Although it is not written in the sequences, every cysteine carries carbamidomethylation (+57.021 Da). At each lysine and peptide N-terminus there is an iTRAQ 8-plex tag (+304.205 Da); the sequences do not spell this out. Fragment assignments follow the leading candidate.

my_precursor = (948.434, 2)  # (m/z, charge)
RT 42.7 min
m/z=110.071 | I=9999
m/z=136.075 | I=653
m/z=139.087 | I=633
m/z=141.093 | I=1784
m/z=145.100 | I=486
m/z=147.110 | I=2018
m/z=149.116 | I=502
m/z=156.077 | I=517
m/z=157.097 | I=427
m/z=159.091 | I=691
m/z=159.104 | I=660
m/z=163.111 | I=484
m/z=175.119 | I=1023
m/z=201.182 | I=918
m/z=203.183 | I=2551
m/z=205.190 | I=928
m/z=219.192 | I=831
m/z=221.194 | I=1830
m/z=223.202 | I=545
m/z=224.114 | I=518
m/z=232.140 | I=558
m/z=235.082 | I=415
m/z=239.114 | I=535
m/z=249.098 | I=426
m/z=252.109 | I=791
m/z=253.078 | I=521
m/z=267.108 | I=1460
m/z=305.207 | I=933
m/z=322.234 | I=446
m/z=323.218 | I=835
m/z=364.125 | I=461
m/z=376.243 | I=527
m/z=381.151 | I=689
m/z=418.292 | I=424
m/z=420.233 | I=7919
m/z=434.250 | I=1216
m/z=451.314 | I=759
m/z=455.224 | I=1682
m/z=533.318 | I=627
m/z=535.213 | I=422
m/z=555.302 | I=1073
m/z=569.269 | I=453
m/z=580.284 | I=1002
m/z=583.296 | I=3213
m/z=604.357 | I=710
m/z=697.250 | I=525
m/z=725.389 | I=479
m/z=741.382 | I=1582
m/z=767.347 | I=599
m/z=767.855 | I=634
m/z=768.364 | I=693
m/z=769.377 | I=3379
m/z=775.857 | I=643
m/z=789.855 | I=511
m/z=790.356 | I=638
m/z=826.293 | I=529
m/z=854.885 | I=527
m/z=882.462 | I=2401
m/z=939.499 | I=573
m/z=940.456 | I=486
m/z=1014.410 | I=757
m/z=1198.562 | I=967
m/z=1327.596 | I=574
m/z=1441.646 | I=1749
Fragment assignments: y4 455.224 | y5 +N 569.269 | y10 1014.410 | b1 +D 420.233 | b2 +Y 583.296 | b3 +W 769.377 | b4 +I 882.462 | b5 +G 939.499 | b8 +GSD 1198.562 | b9 +E 1327.596 | b10 +N 1441.646 | b11²⁺ +H 789.855 | a2 555.302 | a3 741.382 | internal NH-CO 224.114 | internal HE-CO 239.114 | internal HE-H2O 249.098 | internal NH 252.109 | internal HE 267.108 | internal ENH 381.151 | immonium H 110.071 | immonium Y 136.075 | immonium W 159.091 | b11²⁺ M+1 790.356
Best candidate: DYWIGGSDENHEGL
Certainty: high, 99%
Modifications: only the fixed ones
Molecular formula: C76[13C]7H118N21[15N]O29
Calculated monoisotopic mass: 1894.8640 Da
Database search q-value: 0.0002
Neutral mass: 1894.853 Da
Stretches of unproven order: G6-D8, E12-L14

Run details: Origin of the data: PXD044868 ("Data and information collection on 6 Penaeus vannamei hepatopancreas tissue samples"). The biological material was derived from Penaeus vannamei. Sample conditions: material: hepatopancreas; treatment: white spot syndrome virus infection; time: 12 h post infection. Enzyme used for proteolysis: trypsin. The instrument was Q Exactive HF.